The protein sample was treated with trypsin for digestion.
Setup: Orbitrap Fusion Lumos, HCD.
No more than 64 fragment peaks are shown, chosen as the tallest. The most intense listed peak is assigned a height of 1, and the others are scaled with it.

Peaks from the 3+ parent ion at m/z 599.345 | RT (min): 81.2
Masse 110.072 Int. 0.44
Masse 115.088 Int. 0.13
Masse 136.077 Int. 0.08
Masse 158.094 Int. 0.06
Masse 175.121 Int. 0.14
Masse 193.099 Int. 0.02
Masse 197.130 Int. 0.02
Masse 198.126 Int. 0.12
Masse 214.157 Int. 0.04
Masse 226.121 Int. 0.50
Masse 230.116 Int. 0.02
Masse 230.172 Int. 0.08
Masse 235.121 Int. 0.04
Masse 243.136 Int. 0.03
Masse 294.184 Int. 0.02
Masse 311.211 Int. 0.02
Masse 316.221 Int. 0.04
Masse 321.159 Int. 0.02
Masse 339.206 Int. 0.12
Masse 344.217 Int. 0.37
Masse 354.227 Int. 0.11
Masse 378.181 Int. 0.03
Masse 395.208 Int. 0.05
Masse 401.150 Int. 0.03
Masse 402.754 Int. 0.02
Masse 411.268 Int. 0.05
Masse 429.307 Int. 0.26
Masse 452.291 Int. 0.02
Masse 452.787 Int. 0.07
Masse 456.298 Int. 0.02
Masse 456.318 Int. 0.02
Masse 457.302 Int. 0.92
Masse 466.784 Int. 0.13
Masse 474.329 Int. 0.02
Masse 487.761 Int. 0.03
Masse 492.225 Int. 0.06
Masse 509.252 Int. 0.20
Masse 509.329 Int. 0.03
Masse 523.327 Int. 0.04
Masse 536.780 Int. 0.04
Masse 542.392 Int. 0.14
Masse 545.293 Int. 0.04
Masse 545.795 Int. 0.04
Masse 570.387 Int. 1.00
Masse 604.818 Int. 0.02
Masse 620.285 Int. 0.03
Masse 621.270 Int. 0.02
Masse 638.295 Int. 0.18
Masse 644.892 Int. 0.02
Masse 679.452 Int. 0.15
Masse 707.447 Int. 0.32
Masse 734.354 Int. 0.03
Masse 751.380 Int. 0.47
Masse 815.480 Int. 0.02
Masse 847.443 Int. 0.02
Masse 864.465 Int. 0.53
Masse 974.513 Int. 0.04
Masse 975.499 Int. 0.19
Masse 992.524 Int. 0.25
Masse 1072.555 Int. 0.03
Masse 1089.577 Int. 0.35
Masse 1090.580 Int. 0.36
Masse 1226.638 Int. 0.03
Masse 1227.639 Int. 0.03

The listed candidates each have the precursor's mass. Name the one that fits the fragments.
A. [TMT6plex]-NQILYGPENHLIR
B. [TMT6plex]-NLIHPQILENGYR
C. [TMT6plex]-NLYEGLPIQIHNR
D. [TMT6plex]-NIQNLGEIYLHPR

Best fit: B

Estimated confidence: 99%
Fragment ions:
ion	m/z
immonium H	110.072
immonium Y	136.077
y(1)-NH3	158.094
y(1)	175.121
internal PQ-CO	198.126
internal PQ	226.121
tag ion	230.172
internal HP	235.121
internal LE	243.136
a(1)	316.221
y(2)-NH3	321.159
internal PQI	339.206
b(1)	344.217
b(4) 2+	354.227
y(3)-NH3	378.181
y(3)	395.208
b(5) 2+	402.754
a(2)	429.307
internal PQIL	452.291
b(2)	457.302
b(6) 2+	466.784
y(8)-H2O 2+	487.761
y(4)-NH3	492.225
y(4)	509.252
b(7) 2+	523.327
y(9)-NH3 2+	536.780
a(3)	542.392
y(9) 2+	545.293
y(9) 2+ iso1	545.795
b(3)	570.387
y(10)-H2O 2+	604.818
y(5)-H2O	620.285
y(5)-NH3	621.270
y(5)	638.295
a(4)	679.452
b(4)	707.447
y(6)-NH3	734.354
y(6)	751.380
y(7)-NH3	847.443
y(7)	864.465
y(8)-H2O	974.513
y(8)-NH3	975.499
y(8)	992.524
y(9)-NH3	1072.555
y(9)	1089.577
y(9) iso1	1090.580
y(10)	1226.638
y(10) iso1	1227.639